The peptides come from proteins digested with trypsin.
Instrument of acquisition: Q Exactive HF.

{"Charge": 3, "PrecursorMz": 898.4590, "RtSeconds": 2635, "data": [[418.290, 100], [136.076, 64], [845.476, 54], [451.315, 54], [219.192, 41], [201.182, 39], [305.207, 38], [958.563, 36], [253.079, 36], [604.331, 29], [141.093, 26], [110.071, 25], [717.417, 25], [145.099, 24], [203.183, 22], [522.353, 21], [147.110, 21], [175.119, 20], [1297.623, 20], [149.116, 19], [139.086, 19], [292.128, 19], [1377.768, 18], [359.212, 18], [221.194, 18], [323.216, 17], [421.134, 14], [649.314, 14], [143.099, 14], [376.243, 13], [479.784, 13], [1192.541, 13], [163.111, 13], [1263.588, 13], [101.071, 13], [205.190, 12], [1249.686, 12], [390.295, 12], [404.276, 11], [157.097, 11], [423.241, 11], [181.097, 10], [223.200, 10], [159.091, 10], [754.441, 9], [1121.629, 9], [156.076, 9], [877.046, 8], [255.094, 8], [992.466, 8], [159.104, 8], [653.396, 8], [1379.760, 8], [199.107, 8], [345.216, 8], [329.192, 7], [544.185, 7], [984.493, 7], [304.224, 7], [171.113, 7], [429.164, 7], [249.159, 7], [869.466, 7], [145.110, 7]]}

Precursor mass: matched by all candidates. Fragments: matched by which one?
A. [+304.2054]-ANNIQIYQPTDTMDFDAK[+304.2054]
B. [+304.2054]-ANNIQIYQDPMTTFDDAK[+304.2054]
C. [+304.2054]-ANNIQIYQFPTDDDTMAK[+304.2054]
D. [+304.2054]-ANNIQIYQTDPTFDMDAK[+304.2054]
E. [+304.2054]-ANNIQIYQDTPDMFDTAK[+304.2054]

C
b and y ions matched to peaks: 9 for A, 9 for B, 15 for C, 9 for D and 9 for E.

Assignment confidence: secure, 99%
Matched peaks: {"imm(Q)": 101.071, "imm(Y)": 136.076, "b(1)": 376.243, "internal PTDD": 429.164, "y(1)": 451.315, "y(2)": 522.353, "internal PTDDD": 544.185, "b(3)": 604.331, "y(9)(2+)": 649.314, "y(3)": 653.396, "b(4)": 717.417, "y(4)": 754.441, "b(5)": 845.476, "y(5)": 869.466, "b(6)": 958.563, "y(6)": 984.493, "b(7)": 1121.629, "b(8)": 1249.686, "y(9)": 1297.623}